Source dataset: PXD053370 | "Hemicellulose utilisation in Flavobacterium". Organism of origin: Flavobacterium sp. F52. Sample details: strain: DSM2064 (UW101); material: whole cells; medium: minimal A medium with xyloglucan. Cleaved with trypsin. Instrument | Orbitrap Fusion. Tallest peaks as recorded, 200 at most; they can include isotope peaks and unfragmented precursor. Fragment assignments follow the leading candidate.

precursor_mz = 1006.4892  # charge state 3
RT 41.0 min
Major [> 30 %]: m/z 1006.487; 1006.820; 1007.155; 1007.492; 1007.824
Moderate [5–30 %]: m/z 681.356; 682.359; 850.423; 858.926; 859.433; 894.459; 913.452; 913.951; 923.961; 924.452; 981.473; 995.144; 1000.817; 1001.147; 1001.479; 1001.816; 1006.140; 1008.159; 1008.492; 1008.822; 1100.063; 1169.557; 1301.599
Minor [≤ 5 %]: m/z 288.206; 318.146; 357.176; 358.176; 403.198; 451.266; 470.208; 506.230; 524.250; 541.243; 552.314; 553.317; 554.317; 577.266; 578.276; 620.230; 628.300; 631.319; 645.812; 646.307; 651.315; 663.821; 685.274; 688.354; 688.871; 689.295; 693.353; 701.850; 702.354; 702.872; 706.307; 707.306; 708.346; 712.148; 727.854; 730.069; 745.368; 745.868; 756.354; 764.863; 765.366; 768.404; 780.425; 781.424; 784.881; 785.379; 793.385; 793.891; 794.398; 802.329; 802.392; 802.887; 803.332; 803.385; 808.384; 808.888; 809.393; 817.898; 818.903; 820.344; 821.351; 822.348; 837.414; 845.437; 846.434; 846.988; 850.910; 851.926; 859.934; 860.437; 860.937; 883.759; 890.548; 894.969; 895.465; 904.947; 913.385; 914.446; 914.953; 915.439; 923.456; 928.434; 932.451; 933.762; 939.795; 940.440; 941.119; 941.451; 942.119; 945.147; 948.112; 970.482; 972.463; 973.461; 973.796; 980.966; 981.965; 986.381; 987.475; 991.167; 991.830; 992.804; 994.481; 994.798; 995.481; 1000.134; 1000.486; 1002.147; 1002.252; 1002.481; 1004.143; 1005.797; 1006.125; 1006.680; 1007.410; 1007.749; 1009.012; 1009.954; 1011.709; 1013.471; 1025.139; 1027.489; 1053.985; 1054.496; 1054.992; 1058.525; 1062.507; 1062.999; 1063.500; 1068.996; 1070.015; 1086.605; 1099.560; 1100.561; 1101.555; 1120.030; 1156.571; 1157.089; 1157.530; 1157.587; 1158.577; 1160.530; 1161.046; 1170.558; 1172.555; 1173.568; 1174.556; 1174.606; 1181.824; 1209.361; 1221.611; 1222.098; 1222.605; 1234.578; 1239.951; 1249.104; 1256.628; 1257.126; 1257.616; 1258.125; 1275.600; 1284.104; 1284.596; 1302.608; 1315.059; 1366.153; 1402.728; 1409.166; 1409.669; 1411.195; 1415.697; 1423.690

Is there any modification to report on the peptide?
No reportable modification.

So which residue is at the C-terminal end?
R (arginine).

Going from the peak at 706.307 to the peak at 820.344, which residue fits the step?
Taking the difference yields 114.037, in agreement with asparagine (N), residue mass 114.043.

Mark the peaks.
288.206  y(2) +LR
451.266  y(3) +Y
552.314  y(4) +T
681.356  y(5) +E
780.425  y(6) +V
894.459  y(7) +N
1172.555  y(9) +DY
1301.599  y(10) +E
651.315  y(10)(2+)
764.863  y(12)(2+) +NL
808.384  y(13)(2+) +S
913.452  y(15)(2+) +PI
1099.560  y(18)(2+) +PKF
1156.571  y(19)(2+) +N
1256.628  y(21)(2+) +AE
1409.166  y(24)(2+) +SSM
973.461  y(25)(3+) +T
506.230  b(5)
577.266  b(6) +A
706.307  b(7) +E
820.344  b(8) +N
1402.728  b(13)
701.850  b(13)(2+)
745.368  b(14)(2+) +S
802.392  b(15)(2+) +N
858.926  b(16)(2+) +L
923.456  b(17)(2+) +E
980.966  b(18)(2+) +D
1062.507  b(19)(2+) +Y
1284.104  b(23)(2+)
756.354  y(12)-NH3(2+)
904.947  y(15)-NH3(2+)
357.176  b(4)-H2O
802.329  b(8)-H2O
1027.489  b(10)-H2O
1174.556  b(11)-H2O
693.353  b(13)-NH3(2+)
793.385  b(15)-H2O(2+)
850.423  b(16)-NH3(2+)
972.463  b(18)-NH3(2+)
1053.985  b(19)-NH3(2+)
1160.530  b(21)-NH3(2+)
1275.600  b(23)-NH3(2+)
1000.486  parent-H2O(3+)
1000.817  parent-NH3(3+)
1006.487  parent(3+)
553.317  y(4) iso1
682.359  y(5) iso1
702.354  b(13)(2+) iso1
707.306  b(7) iso1
745.868  b(14)(2+) iso1
765.366  y(12)(2+) iso1
781.424  y(6) iso1
793.891  b(15)-H2O(2+) iso1
794.398  b(15)-H2O(2+) iso2
802.887  b(15)(2+) iso1
803.332  b(8)-H2O iso1
803.385  b(15)(2+) iso2
808.888  y(13)(2+) iso1
809.393  y(13)(2+) iso2
859.433  b(16)(2+) iso1
859.934  b(16)(2+) iso2
860.437  b(16)(2+) iso3
895.465  y(7) iso1
913.951  y(15)(2+) iso1
914.446  y(15)(2+) iso2
914.953  y(15)(2+) iso3
923.961  b(17)(2+) iso1
973.796  y(25)(3+) iso1
981.473  b(18)(2+) iso1
1001.147  parent-NH3(3+) iso1
1001.479  parent-NH3(3+) iso2
1001.816  parent-NH3(3+) iso3
1006.820  parent(3+) iso1
1007.155  parent(3+) iso2
1007.492  parent(3+) iso3
1062.999  b(19)(2+) iso1
1063.500  b(19)(2+) iso2
1100.063  y(18)(2+) iso1
1100.561  y(18)(2+) iso2
1257.126  y(21)(2+) iso1
1284.596  b(23)(2+) iso1
1302.608  y(10) iso1
1409.669  y(24)(2+) iso1

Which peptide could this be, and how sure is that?
VTSSMAENPKFPISNLEDYNVETYLR (very high, 99%)